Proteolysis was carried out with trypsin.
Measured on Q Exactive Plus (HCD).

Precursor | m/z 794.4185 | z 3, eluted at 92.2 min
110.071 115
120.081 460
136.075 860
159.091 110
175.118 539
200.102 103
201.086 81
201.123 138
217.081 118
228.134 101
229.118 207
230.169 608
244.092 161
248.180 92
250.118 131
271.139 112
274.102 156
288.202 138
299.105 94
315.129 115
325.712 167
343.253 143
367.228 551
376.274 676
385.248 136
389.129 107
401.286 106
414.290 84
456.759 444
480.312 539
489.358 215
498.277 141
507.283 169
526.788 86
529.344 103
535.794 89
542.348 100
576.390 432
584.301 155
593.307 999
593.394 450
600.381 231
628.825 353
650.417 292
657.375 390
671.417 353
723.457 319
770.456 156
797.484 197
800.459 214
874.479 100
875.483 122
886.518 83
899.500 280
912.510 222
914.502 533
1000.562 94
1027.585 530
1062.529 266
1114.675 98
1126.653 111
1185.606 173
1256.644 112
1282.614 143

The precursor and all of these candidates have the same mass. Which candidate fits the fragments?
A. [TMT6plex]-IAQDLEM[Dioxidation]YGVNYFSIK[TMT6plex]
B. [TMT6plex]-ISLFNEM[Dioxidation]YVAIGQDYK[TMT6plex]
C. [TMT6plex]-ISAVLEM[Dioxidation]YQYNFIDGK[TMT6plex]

[TMT6plex]-IAQDLEM[Dioxidation]YGVNYFSIK[TMT6plex], labeled A.

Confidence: 90%
What each peak is: Imm-F at 120.081, Imm-Y at 136.075, cleaved tag at 230.169, int(GVN) at 271.139, int(AQD) at 315.129, b(1)+ at 343.253, y(1)+ at 376.274, b(2)+ at 414.290, y(2)+ at 489.358, b(3)+ at 542.348, y(3)+ at 576.390, b(4)+ at 657.375, y(4)+ at 723.457, b(5)+ at 770.456, y(5)+ at 886.518, b(6)+ at 899.500, y(6)+ at 1000.562, b(7)+ at 1062.529, b(9)+ at 1282.614